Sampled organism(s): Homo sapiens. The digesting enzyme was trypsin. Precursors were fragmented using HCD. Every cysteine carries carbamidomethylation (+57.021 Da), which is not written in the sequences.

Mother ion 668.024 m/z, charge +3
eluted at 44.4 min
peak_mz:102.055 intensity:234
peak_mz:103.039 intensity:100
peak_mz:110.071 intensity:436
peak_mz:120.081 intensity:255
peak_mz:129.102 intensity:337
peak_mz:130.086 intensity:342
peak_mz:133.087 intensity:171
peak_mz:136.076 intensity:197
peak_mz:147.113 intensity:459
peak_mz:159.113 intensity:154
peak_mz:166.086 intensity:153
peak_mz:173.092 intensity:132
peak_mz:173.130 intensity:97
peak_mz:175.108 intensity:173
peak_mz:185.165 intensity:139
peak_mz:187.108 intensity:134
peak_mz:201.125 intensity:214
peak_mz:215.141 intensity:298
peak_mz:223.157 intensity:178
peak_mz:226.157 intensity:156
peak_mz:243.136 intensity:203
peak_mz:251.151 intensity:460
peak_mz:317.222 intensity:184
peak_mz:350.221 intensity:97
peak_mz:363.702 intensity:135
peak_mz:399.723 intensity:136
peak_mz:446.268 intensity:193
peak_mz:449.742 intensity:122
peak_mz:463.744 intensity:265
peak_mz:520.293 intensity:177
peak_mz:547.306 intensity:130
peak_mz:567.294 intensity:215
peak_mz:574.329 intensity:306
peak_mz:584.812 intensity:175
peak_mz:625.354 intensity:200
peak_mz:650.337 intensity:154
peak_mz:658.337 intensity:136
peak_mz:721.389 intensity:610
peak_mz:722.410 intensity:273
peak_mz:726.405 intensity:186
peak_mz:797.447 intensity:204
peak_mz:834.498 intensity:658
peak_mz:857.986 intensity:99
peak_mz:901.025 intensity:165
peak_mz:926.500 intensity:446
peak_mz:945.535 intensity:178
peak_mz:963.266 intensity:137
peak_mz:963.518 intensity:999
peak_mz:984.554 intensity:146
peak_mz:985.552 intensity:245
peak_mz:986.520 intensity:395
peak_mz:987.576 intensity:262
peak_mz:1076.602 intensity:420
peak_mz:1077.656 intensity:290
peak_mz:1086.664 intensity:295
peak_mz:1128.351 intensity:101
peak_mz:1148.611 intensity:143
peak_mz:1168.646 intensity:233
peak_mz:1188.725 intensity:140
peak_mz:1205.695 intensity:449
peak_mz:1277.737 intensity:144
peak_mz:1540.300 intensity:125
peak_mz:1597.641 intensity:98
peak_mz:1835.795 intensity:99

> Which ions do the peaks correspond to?
mz,ion
147.113,y1+ +K
317.222,y3+ +GI
159.113,y3++
446.268,y4+ +E
574.329,y5+ +Q
721.389,y6+ +F
963.518,y8+ +EI
1076.602,y9+ +L
625.354,b5+
726.405,b6+ +T
363.702,b6++
797.447,b7+ +A
463.744,b8++ +E
520.293,b9++ +L
584.812,b10++ +E
129.102,y1-H2O+
130.086,y1-NH3+
102.055,imm E
120.081,imm F

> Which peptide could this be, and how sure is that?
1. RKPENTAELEIFQEGIK 99%

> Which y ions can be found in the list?
y1, y3, y4, y5, y6, y8 and y9.

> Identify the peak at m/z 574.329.
Ion: y5+. m/z: 574.329. Corresponds to the last 5 residues (QEGIK), charge 1+.